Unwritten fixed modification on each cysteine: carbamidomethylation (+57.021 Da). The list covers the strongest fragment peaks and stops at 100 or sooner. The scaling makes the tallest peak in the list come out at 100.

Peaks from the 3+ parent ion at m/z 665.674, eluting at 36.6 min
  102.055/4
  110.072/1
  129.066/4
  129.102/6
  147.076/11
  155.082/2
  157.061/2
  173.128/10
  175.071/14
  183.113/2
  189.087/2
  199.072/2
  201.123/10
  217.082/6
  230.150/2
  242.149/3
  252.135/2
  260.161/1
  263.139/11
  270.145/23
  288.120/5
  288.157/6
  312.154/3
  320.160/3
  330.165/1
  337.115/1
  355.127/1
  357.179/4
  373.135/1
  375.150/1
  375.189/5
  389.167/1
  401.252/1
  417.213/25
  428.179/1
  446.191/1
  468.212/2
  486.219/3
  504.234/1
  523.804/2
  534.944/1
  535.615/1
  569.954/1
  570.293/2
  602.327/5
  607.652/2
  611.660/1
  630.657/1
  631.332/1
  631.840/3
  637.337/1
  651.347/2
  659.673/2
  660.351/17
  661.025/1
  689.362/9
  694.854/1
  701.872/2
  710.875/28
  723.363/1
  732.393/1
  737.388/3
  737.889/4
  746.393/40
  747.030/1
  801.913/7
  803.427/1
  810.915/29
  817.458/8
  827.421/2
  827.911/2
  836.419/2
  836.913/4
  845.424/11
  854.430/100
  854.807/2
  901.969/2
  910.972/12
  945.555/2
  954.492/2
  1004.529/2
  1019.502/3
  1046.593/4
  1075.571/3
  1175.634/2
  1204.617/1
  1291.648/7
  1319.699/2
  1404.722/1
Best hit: SSISEATGSETKKSGKPGPF, probability 99%
Mods: none; Chemical formula: C85H139N23O32; Calculated mass: 1993.9956 Da; Share of listed intensity explained: 88%; Cleavages seen: 17 of 19; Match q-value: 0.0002; Organism: Homo sapiens; Order not shown by the fragments: G15-K16, P19-F20
Peak annotations: y17++ = 854.43 | y15++ = 746.39 | y16++ = 810.92 | y14++ = 710.88 | y4 = 417.21 | b3-H2O = 270.15 | y13++ = 660.35 | b2 = 175.07 | y18++ = 910.97 | a2 = 147.08 | y2 = 263.14 | y17-H2O++ = 845.42 | internal SI-CO = 173.13 | internal SI = 201.12 | y7 = 689.36 | y8 = 817.46 | y16-H2O++ = 801.91 | internal SE = 217.08 | b3 = 288.16 | internal SEA = 288.12 | b4 = 375.19 | y6 = 602.33 | imm E = 102.06 | b4-H2O = 357.18 | y15-H2O++ 13C = 737.89 | y10 = 1046.59 | internal ISE-H2O = 312.15 | y3 = 320.16 | y15-H2O++ = 737.39 | y12++ = 631.84 | b5-H2O = 486.22 | internal TK = 230.15 | internal SE-CO = 189.09 | precursor-H2O+++ = 659.67 | y13 = 1319.70 | y17+++ 13C = 570.29 | y9 = 945.56 | y13-H2O++ = 651.35 | y14-H2O++ = 701.87 | y18+++ = 607.65 | b2-H2O = 157.06 | y11 = 1175.63 | y19++ = 954.49 | y10++ = 523.80 | y18-H2O++ = 901.97 | internal PGP = 252.14 | internal PG = 155.08 | internal SI-H2O = 183.11 | internal SE-H2O = 199.07 | a3 = 260.16 | internal KKSG = 401.25 | internal SEAT = 389.17 | y17+++ = 569.95 | internal ISE = 330.17 | b5 = 504.23 | internal TGSE = 375.15

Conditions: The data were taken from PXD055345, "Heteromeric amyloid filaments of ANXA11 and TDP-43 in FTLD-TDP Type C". The analysed material came from Homo sapiens. The protein sample was treated with chymotrypsin for digestion. The fragmentation method was HCD, and the measurements were made on Q Exactive Plus.